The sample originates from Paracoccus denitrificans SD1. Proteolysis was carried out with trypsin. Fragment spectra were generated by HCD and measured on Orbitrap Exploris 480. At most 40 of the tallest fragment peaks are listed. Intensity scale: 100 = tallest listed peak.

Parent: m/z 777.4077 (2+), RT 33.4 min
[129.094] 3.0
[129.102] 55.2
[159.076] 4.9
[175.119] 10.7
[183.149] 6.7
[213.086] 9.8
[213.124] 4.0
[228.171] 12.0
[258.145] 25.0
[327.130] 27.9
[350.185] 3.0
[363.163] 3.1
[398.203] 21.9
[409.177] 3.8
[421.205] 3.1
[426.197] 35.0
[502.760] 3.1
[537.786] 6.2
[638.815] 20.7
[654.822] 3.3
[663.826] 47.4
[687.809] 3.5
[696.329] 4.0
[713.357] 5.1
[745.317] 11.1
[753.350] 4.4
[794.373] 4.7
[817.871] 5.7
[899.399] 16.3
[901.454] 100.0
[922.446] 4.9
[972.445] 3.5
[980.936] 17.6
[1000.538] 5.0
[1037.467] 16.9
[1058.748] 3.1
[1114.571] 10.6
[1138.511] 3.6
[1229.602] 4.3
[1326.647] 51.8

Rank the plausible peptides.
KVPDNVPQQEMLR
Est. probability: 99%

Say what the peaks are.
175.119 [y1], 213.086 [internal-PD], 228.171 [b2], 327.130 [internal-PDN], 426.197 [internal-VPDN], 654.822 [y11-H2O^2+], 663.826 [y11^2+], 713.357 [y12^2+], 901.454 [y7], 1114.571 [y9], 1229.602 [y10], 1326.647 [y11]